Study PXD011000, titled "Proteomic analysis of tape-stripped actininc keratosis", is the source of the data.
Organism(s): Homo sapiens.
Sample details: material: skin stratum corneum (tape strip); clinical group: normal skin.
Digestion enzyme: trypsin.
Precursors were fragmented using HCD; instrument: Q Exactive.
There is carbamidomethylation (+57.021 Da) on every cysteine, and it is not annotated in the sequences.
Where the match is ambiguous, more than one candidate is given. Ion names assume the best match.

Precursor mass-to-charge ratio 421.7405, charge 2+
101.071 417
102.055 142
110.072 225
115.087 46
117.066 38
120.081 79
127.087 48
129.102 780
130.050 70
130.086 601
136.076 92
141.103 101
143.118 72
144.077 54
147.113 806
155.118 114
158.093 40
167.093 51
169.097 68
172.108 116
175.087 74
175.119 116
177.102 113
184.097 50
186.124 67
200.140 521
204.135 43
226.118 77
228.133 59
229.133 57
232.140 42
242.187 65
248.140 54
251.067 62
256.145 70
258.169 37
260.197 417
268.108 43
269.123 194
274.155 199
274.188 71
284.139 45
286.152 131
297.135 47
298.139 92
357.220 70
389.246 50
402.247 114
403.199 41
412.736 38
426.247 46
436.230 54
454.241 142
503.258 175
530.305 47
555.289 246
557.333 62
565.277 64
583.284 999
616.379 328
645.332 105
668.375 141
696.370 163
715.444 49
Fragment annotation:
147.113 y1+
260.197 y2+
557.333 y5+
357.220 y6++
286.152 b2+
454.241 b4+
583.284 b5+
696.370 b6+
129.102 y1-H2O+
130.086 y1-NH3+
242.187 y2-H2O+
269.123 b2-NH3+
436.230 b4-H2O+
565.277 b5-H2O+
102.055 a1+
426.247 a4+
555.289 a5+
668.375 a6+
412.736 precursor-H2O++
141.103 int. PA-CO
169.097 int. PA
298.139 int. PAE
Proposed peptide: Q[+0.9840]RPAEIK
Confidence in the match: very strong, 99%
Formula: C36H63N11O12; Mass error: +0.8 ppm; Cleavages seen: 5 of 6; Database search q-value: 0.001; Organism: Homo sapiens; Observed mass: 841.466 Da